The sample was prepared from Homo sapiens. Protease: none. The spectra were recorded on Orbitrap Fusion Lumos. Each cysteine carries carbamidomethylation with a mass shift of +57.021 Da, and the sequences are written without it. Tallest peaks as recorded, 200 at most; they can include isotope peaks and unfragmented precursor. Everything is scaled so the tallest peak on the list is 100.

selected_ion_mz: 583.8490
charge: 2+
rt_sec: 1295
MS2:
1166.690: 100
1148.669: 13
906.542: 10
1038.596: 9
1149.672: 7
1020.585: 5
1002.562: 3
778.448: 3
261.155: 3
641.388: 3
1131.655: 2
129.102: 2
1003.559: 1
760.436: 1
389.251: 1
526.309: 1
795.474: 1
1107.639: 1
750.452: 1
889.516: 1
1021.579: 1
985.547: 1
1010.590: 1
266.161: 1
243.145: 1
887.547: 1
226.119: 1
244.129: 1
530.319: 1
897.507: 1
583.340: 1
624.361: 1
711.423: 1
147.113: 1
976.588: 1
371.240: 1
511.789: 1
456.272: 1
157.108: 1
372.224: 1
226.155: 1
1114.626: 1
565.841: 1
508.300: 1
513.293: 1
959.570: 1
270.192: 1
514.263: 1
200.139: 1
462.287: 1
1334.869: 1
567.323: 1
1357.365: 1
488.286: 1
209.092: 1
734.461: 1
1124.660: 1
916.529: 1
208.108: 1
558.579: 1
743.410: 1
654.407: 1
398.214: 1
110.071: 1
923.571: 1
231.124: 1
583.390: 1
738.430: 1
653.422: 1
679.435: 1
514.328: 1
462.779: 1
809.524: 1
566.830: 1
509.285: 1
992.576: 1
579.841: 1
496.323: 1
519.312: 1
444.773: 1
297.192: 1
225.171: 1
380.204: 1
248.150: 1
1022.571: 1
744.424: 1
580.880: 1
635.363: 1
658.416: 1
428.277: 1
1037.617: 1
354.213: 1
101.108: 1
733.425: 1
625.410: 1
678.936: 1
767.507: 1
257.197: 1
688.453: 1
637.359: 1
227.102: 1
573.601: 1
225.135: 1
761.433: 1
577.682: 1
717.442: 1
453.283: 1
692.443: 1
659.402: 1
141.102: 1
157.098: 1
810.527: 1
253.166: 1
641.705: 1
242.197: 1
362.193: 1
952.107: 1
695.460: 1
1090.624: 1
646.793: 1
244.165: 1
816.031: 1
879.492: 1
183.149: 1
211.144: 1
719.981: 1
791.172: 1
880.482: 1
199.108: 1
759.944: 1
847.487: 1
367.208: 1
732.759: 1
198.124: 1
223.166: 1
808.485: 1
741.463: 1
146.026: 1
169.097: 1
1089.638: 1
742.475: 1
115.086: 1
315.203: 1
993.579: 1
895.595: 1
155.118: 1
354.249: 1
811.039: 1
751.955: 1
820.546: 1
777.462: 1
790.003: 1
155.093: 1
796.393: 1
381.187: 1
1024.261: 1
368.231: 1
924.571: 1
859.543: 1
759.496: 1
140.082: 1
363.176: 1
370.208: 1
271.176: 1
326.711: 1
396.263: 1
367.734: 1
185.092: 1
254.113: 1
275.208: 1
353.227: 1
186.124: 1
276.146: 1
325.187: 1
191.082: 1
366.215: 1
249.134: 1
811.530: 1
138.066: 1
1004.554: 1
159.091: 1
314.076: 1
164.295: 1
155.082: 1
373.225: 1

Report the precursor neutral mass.
A neutral mass of 1165.683 Da follows from (m/z − 1.00728) × 2.

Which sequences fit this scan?
RLWGKHKNK (confidence 99%)

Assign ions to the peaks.
101.108 = immonium K | 110.071 = immonium H | 129.102 = y1-H2O | 147.113 = y1 | 159.091 = immonium W | 242.197 = a2 | 243.145 = y2-H2O | 244.129 = y2-NH3 | 253.166 = b2-NH3 | 261.155 = y2 | 270.192 = b2 | 371.240 = y3-H2O | 372.224 = y3-NH3 | 373.225 = y3-NH3+i | 389.251 = y3 | 428.277 = a3 | 444.773 = b7-H2O(2+) | 456.272 = b3 | 508.300 = y4-H2O | 509.285 = y4-NH3 | 513.293 = b4 | 526.309 = y4 | 624.361 = b5-NH3 | 641.388 = b5 | 654.407 = y5 | 711.423 = y6 | 750.452 = a6 | 760.436 = b6-H2O | 761.433 = b6-H2O+i | 778.448 = b6 | 880.482 = y7-NH3 | 889.516 = b7-NH3 | 897.507 = y7 | 906.542 = b7 | 1010.590 = y8 | 1020.585 = b8 | 1166.690 = precursor